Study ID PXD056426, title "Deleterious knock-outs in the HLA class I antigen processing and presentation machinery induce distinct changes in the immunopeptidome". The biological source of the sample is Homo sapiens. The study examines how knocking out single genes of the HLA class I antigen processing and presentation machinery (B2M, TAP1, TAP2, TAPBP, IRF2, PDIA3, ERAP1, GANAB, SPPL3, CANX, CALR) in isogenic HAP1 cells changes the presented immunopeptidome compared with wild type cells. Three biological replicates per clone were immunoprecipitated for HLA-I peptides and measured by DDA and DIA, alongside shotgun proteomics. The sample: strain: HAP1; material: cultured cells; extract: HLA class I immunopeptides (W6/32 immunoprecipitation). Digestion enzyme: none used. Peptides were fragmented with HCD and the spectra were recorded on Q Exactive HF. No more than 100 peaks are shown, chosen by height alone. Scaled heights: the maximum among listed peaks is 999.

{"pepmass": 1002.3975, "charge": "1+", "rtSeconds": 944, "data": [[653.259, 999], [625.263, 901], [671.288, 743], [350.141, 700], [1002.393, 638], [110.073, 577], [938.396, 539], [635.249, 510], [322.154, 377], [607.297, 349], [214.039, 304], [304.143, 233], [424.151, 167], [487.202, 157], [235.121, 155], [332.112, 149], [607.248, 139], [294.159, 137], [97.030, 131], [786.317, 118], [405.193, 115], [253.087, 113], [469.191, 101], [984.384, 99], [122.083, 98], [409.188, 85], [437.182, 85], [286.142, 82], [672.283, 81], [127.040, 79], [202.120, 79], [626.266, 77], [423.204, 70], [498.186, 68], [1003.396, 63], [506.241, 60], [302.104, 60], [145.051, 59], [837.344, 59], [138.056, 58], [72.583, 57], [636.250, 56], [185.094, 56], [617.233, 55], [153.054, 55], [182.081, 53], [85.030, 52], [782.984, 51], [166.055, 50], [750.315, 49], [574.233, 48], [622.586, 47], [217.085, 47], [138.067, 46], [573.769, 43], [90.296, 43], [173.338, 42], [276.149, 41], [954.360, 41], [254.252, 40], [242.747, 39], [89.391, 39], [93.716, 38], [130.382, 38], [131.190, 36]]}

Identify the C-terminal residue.
Residue: methionine (M).

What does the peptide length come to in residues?
9 residues in total.

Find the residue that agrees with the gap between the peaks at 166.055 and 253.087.
gap=87.032; residue=serine (S); residue mass=87.032

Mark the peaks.
166.055 = y1 | 253.087 = y2 | 350.141 = y3 | 487.202 = y4 | 574.233 = y5 | 671.288 = y6 | 786.317 = y7 | 217.085 = b2 | 332.112 = b3 | 653.259 = b6 | 750.315 = b7 | 837.344 = b8 | 286.142 = y3-CH4SO | 423.204 = y4-CH4SO | 469.191 = y4-H2O | 607.297 = y6-CH4SO | 498.186 = b5-H2O | 635.249 = b6-H2O | 625.263 = a6 | 938.396 = parent-CH4SO | 984.384 = parent-H2O | 1002.393 = parent | 185.094 = internal PS | 235.121 = internal HP | 304.143 = internal PSH-H2O | 322.154 = internal PSH | 409.188 = internal SHPS | 437.182 = internal DPSH | 506.241 = internal PSHPS | 110.073 = immonium H | 626.266 = a6 isotope | 636.250 = b6-H2O isotope | 672.283 = y6 isotope | 1003.396 = parent isotope

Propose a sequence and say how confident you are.
SEDPSHPSM[Oxidation]
Confidence: 99%

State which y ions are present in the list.
y1, y2, y3, y4, y5, y6 and y7.

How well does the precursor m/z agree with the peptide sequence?
m/z (calc) = 1002.3833; error = +14.2 ppm.